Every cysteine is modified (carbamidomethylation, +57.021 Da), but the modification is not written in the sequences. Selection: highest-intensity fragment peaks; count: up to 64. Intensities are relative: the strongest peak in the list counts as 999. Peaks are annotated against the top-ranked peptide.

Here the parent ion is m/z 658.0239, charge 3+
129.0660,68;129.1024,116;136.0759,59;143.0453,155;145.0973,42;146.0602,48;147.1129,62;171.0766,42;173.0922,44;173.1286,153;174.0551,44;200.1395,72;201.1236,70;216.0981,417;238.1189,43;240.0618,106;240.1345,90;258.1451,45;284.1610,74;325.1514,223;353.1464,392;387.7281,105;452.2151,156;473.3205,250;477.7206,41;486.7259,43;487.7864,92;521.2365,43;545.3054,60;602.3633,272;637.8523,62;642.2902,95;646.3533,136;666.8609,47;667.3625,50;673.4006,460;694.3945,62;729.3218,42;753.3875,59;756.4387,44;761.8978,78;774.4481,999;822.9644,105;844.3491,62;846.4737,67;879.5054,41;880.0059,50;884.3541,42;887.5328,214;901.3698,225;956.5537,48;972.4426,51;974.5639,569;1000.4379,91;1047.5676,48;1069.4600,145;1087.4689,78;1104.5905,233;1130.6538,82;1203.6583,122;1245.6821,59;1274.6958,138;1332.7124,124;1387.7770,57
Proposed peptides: not identified
Neutral mass: 1971.050 Da

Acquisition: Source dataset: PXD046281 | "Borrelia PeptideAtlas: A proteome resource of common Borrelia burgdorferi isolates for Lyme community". Species: Borreliella burgdorferi. Sample conditions: run type: fraction series; strain: B31-5A4; extract: total proteome, high pH reversed-phase fractionation; fraction: fraction 3.